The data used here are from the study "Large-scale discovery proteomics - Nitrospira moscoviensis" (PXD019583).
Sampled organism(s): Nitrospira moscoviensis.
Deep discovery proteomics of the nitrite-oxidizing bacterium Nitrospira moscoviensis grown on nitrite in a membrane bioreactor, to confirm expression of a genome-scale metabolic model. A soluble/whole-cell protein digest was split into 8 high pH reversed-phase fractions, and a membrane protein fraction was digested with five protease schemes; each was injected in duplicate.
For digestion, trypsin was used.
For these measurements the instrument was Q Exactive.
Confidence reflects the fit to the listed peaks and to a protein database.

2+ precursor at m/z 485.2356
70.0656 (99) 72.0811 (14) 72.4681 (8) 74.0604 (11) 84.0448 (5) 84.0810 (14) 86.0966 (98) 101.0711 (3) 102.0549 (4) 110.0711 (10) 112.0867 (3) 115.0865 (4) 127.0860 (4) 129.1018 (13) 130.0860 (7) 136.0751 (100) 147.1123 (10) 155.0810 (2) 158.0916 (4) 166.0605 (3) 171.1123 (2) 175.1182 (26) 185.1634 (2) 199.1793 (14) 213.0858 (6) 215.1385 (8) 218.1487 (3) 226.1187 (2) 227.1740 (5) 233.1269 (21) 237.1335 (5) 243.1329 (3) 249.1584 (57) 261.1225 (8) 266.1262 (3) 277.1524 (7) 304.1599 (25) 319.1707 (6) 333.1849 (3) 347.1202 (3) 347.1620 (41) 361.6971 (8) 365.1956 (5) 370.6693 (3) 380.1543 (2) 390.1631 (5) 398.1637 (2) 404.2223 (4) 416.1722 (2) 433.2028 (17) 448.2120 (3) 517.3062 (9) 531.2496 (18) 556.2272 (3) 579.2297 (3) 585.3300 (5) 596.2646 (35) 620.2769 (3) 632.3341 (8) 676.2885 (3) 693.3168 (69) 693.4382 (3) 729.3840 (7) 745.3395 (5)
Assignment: LYPYEER, 98%
Modified residues: none
Calculated mass: 968.4603 Da
Bonds covered: 5 of 6
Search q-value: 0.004
Residues the ladder does not order: L1-Y2
Assigned peaks:
- y1, 175.12
- y2, 304.16
- y3, 433.20
- y4, 596.26
- y5, 693.32
- y5^2, 347.16
- b2, 277.15
- y1-NH3, 158.09
- y3-NH3, 416.17
- y5-NH3, 676.29
- a2, 249.16
- YP-CO internal, 233.13
- YP internal, 261.12
- PYE internal, 390.16
- imm P, 70.07
- imm E-H2O, 84.04
- imm L/I, 86.10
- imm E, 102.05
- imm R-NH3, 112.09
- imm Y, 136.08